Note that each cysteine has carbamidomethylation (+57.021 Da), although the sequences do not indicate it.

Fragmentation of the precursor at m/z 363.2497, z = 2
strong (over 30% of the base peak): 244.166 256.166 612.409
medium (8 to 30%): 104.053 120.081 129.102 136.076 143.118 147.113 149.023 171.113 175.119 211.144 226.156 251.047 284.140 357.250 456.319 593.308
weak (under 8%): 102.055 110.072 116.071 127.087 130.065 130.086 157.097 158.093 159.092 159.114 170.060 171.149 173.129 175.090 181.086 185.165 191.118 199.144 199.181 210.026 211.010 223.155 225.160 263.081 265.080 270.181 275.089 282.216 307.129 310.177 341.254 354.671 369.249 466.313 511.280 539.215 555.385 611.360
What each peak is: {"y1": 147.11, "y2": 244.17, "y3": 357.25, "y4": 456.32, "y5": 555.39, "y6": 612.41, "b2": 171.11, "b3": 270.18, "b4": 369.25, "y1-H2O": 129.10, "y1-NH3": 130.09, "y2-H2O": 226.16, "a2": 143.12, "a4": 341.25, "int. GV": 157.10, "int. VV-CO": 171.15, "int. VV": 199.14, "int. LP": 211.14, "int. GVV": 256.17}
Match: LGVVLPK
Confidence in the match: 0.99
Monoisotopic mass: 724.4847 Da | Mass error: +0.2 ppm | Intensity explained: 66% | Backbone bonds with an ion: 6 of 6 | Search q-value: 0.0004 | Species: Trypanosoma brucei | Measured neutral mass: 724.485 Da

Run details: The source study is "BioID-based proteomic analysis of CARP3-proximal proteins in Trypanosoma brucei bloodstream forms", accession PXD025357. The sample was obtained from Trypanosoma brucei. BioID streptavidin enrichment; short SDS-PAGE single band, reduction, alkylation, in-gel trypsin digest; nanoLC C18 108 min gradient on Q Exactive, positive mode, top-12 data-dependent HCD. Recorded for this sample: material: cells; time: bloodstream form. For digestion, trypsin was used. Instrument = Q Exactive. The software merged each recognised isotope cluster into one peak at charge 1.